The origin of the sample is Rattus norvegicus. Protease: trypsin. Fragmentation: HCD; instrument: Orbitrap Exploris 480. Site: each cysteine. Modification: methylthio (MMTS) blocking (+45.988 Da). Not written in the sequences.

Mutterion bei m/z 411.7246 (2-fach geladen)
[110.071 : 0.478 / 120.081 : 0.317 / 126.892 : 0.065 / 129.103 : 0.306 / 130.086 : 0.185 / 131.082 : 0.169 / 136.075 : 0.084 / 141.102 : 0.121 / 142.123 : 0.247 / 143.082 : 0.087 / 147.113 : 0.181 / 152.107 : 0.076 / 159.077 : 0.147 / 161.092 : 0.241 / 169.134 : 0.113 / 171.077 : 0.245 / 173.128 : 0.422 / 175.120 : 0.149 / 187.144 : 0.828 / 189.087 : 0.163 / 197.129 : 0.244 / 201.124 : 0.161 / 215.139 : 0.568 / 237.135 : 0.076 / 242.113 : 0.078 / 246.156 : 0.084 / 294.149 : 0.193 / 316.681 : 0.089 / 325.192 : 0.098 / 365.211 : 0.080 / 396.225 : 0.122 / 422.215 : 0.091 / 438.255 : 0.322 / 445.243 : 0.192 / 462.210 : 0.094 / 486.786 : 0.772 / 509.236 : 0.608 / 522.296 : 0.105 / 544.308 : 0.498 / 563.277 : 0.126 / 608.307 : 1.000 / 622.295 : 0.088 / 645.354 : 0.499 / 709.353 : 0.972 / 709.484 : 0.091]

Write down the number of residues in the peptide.
Residues: 7.

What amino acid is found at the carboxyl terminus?
The residue is lysine (K).

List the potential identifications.
ITVSQM[+15.9949]K
Confidence: very high, 99%

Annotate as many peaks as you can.
y1 at 147.113, y2 at 294.149, y4 at 509.236, y5 at 608.307, y6 at 709.353, b2 at 215.139, y1-H2O at 129.103, y1-NH3 at 130.086, y4-CH4SO at 445.243, y5-CH4SO at 544.308, y6-CH4SO at 645.354, b2-H2O at 197.129, a2 at 187.144, internal-TV-CO at 173.128, internal-TV at 201.124

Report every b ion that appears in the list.
b2.

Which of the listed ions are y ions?
y1, y2, y4, y5 and y6.

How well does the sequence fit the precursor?
The error is +3.6 ppm relative to the theoretical m/z of 411.7231.

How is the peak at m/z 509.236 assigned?
The signal at m/z 509.236 is annotated y4: the last 4 residues (SQMK), charge 1+.